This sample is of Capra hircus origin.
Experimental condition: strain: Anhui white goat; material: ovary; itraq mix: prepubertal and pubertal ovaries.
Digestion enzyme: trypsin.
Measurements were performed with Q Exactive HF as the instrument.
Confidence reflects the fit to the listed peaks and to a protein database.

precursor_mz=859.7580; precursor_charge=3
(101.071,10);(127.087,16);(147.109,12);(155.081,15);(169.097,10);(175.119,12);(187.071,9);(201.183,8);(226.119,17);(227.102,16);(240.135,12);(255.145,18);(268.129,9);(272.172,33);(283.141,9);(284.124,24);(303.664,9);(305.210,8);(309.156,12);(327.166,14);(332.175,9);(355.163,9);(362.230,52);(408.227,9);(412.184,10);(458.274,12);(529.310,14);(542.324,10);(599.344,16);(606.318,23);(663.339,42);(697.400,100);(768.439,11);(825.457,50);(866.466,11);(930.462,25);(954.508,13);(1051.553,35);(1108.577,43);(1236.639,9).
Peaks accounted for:
175.119 → y1
272.172 → y2
458.274 → y4
529.310 → y5
697.400 → y7
768.439 → y8
825.457 → y9
954.508 → y10
1051.553 → y11
1108.577 → y12
1236.639 → y13
362.230 → b1
606.318 → b3
663.339 → b4
930.462 → b7
255.145 → y2-NH3
542.324 → b3-CH4SO
599.344 → b4-CH4SO
866.466 → b7-CH4SO
127.087 → internal GP-CO
155.081 → internal GP
169.097 → internal AP
187.071 → internal GE
226.119 → internal PQ
227.102 → internal PE
240.135 → internal APA
268.129 → internal GPP(ox)
283.141 → internal GPQ
284.124 → internal GPE
327.166 → internal PAAS
355.163 → internal PEGA
412.184 → internal PQGE
101.071 → imm. Q
Best hit: (itraq8)-GPM(ox)GPP(ox)GPQGEQGPEGAPAASVPR - uncertain, 45%; alternatively (itraq8)-GP(ox)MGPP(ox)GPQGEQGPEGAPAASVPR - outside chance, 25%
The fragments leave the site open.